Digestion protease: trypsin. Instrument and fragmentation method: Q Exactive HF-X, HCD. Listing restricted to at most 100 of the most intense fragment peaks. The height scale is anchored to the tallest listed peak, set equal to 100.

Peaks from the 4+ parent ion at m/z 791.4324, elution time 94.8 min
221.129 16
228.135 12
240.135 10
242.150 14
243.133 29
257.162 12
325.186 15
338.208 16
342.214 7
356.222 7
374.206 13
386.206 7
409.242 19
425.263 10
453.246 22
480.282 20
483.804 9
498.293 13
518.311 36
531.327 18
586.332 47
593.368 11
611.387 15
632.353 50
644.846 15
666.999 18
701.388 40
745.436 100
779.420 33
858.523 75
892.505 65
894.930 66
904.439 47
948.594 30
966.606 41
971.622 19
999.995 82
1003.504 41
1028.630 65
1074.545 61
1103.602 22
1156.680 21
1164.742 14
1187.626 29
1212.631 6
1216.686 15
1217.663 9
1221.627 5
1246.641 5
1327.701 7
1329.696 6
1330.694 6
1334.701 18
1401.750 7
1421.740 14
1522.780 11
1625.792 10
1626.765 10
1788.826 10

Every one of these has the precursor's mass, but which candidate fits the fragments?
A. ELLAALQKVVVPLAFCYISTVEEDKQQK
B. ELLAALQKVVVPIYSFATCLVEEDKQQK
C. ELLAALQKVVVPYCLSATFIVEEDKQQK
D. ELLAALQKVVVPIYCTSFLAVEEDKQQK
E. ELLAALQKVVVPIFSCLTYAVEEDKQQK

D: ELLAALQKVVVPIYCTSFLAVEEDKQQK. Looking at matched b and y ions, we get 15 for A, 16 for B, 14 for C, 21 for D and 16 for E.

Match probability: 99%
Annotation: 531.327 = y4 | 904.439 = y7 | 1003.504 = y8 | 1074.545 = y9 | 1187.626 = y10 | 1334.701 = y11 | 1421.740 = y12 | 1522.780 = y13 | 1625.792 = y14 | 1788.826 = y15 | 894.930 = y15^2+ | 999.995 = y17^2+ | 666.999 = y17^3+ | 1212.631 = y21^2+ | 243.133 = b2 | 356.222 = b3 | 498.293 = b5 | 611.387 = b6 | 966.606 = b9 | 483.804 = b9^2+ | 1164.742 = b11 | 257.162 = y2-H2O | 386.206 = y3-NH3 | 338.208 = b3-H2O | 409.242 = b4-H2O | 480.282 = b5-H2O | 593.368 = b6-H2O | 425.263 = b8-H2O^2+ | 948.594 = b9-H2O | 242.150 = LQ internal | 374.206 = PIY internal
Likely interfering peptide: IWHTQLLPGGLQGLILNPVFR (3+), giving 518.311 = y4 | 632.353 = y5 | 745.436 = y6 | 779.420 = b6 | 858.523 = y7 | 892.505 = b7 | 1028.630 = y9 | 1103.602 = b10 | 1156.680 = y10 | 1216.686 = b11